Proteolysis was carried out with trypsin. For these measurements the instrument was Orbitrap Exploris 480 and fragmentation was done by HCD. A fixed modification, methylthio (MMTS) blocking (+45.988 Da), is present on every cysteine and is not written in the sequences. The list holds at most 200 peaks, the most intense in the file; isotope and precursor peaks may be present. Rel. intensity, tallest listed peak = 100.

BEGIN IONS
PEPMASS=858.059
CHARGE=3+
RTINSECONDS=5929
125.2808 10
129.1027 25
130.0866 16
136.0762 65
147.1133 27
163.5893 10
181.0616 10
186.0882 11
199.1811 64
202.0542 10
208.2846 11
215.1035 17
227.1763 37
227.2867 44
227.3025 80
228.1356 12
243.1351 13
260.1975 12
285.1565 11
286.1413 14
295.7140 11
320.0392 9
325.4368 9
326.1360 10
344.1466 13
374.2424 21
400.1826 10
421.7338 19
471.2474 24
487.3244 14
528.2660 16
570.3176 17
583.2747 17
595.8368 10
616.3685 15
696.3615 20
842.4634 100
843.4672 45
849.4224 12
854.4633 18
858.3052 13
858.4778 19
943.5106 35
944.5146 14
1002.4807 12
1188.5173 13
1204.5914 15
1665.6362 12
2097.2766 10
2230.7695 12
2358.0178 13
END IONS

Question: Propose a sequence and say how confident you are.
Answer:
1) LLEDVANVDCSYNM(+15.99)TPEELNIK: 99%

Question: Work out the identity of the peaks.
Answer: 129.10 (y1-18), 130.09 (y1-17), 136.08 (Y immonium), 147.11 (y1), 186.09 (internal AN), 199.18 (a2), 215.10 (internal DV), 227.18 (b2), 228.14 (internal LN), 243.14 (internal LE), 260.20 (y2), 285.16 (internal VAN), 286.14 (internal DVA), 326.14 (internal EDV-18), 344.15 (internal EDV), 374.24 (y3), 400.18 (internal DVAN), 421.73 (y7^2), 471.25 (b4), 487.32 (y4), 570.32 (b5), 583.27 (internal PEELN), 616.37 (y5), 696.36 (internal PEELNI), 842.46 (y7), 843.47 (y7 iso1), 854.46 (b8), 943.51 (y8), 944.51 (y8 iso1), 1204.59 (y10)